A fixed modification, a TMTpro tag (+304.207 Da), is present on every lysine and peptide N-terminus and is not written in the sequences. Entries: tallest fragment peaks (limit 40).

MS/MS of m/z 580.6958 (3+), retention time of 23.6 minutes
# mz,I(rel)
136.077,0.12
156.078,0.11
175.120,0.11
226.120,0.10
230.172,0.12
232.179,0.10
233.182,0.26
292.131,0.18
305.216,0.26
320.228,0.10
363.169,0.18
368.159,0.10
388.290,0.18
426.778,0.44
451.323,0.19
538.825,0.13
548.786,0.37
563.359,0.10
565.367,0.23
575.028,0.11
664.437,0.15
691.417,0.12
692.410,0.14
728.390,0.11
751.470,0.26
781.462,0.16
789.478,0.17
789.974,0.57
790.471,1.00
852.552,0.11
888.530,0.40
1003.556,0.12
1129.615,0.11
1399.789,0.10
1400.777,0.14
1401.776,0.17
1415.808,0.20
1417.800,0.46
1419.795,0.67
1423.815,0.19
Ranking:
- KDHSVNK (secure)
Mods: only the fixed ones
Molecular formula: C58[13C]21H133N15[15N]6O21
Mass error: +8.3 ppm
Share of listed intensity explained: 26%
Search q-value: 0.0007
Neutral mass: 1739.066 Da
Stretches of unproven order: none
Fragment ions:
mz,ion
451.323,y1 +K
565.367,y2 +N
664.437,y3 +V
751.470,y4 +S
888.530,y5 +H
1003.556,y6 +D
852.552,b2 +KD
426.778,b2++
538.825,b4++ +HS
305.216,tag ion

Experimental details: Species sampled: Mus musculus. The study examines how protein solubility changes in the mouse hippocampus during aging, profiling soluble and insoluble protein fractions. Samples from different ages and fractions were labelled with 18-plex TMT, pooled, and fractionated by basic pH reverse phase chromatography, so each run holds all conditions. Conditions of this sample: run type: fraction series; material: hippocampus; fraction: 8. Digestion protease: trypsin. The fragmentation method was HCD, and the measurements were made on Orbitrap Exploris 480.